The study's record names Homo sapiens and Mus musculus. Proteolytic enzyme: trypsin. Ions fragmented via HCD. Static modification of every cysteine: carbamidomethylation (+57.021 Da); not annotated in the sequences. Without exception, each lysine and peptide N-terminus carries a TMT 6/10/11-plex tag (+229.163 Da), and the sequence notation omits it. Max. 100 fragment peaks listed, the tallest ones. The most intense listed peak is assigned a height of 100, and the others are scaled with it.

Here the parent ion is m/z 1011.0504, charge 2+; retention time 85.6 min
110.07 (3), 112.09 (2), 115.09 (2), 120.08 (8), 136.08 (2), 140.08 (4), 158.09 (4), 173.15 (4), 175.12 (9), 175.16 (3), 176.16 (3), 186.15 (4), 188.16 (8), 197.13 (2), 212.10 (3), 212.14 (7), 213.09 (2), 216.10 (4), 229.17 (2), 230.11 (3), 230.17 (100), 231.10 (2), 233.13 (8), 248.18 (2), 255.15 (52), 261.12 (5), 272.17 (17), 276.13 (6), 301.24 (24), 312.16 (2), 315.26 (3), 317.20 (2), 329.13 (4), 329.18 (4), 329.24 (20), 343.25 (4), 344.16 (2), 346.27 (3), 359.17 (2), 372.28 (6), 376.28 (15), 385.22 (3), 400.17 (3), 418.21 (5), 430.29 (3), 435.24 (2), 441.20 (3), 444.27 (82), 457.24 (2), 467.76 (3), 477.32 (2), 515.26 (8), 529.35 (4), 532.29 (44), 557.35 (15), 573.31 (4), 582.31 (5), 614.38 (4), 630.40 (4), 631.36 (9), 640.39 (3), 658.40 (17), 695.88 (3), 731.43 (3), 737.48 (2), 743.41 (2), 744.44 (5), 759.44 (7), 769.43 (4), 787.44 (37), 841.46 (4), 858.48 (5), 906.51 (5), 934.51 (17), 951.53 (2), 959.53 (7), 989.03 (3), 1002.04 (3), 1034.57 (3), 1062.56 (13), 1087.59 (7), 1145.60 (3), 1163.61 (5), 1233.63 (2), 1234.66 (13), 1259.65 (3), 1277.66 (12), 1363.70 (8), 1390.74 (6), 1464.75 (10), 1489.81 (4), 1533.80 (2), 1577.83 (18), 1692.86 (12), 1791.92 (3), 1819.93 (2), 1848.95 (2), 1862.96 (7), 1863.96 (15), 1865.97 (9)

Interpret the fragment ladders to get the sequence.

Given a precursor m/z of 1011.0504 and a charge of 2+, the neutral mass equals 2020.086 Da.

Stepping through the y ions from the C-terminus, beginning from water plus a proton (19.018):
y1 175.12: +156.10 = R
y2 272.17: +97.05 = P
y3 435.24: +163.07 = Y
y4 532.29: +97.05 = P
y5 631.36: +99.07 = V
y6 744.44: +113.08 = L/I
y7 858.48: +114.04 = N
y8 959.53: +101.05 = T
y9 1087.59: +128.06 = Q
y10 1234.66: +147.07 = F
y11 1363.70: +129.04 = E
y12 1464.75: +101.05 = T
y13 1577.83: +113.08 = L/I
y14 1692.86: +115.03 = D
Intact peptide (MH+) less the final y ion: 328.23 = V with the terminal +229.16

The b-ion series, read from the N-terminus, with a start of 1.007 (one proton):
b1 329.24: +328.23 = V with the terminal +229.16
b2 444.27: +115.03 = D
b3 557.35: +113.08 = L/I
b4 658.40: +101.05 = T
b5 787.44: +129.04 = E
b6 934.51: +147.07 = F
b7 1062.56: +128.05 = Q
b8 1163.61: +101.05 = T
b9 1277.66: +114.05 = N
b10 1390.74: +113.08 = L/I
b11 1489.81: +99.07 = V

Peptide: VDLTEFQTNLVPYPR | calculated mass: 2020.083 Da. These steps cannot tell L from I.

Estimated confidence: 0.99
Annotation:
m/z 230.17: intact tag
m/z 444.27: b2
m/z 255.15: y2-NH3
m/z 532.29: y4
m/z 787.44: b5
m/z 301.24: a1
m/z 329.24: b1
m/z 1577.83: y13
m/z 658.40: b4
m/z 934.51: b6
m/z 272.17: y2
m/z 557.35: b3
m/z 1234.66: y10
m/z 1062.56: b7
m/z 1277.66: b9
m/z 1692.86: y14
m/z 1464.75: y12
m/z 631.36: y5
m/z 175.12: y1
m/z 515.26: y4-NH3
m/z 120.08: imm. F
m/z 233.13: int PY-CO
m/z 1363.70: y11
m/z 959.53: y8
m/z 759.44: a5
m/z 1087.59: y9
m/z 1390.74: b10
m/z 276.13: int FQ
m/z 261.12: int PY
m/z 744.44: y6
m/z 858.48: y7
m/z 418.21: y3-NH3
m/z 906.51: a6
m/z 1163.61: b8
m/z 841.46: y7-NH3
m/z 630.40: a4
m/z 529.35: a3
m/z 1489.81: b11
m/z 769.43: b5-H2O
m/z 216.10: int TN
m/z 329.18: int TNL
m/z 158.09: y1-NH3
m/z 640.39: b4-H2O
m/z 1259.65: b9-H2O
m/z 230.11: int QT
m/z 212.10: int QT-H2O
m/z 1145.60: b8-H2O
m/z 1034.57: a7
m/z 1002.04: precursor-H2O 2+
m/z 213.09: int TE-H2O
m/z 457.24: int QTNL
m/z 136.08: imm. Y
m/z 112.09: imm. R-NH3
m/z 231.10: int TE
m/z 197.13: int VP
m/z 344.16: int QTN
m/z 435.24: y3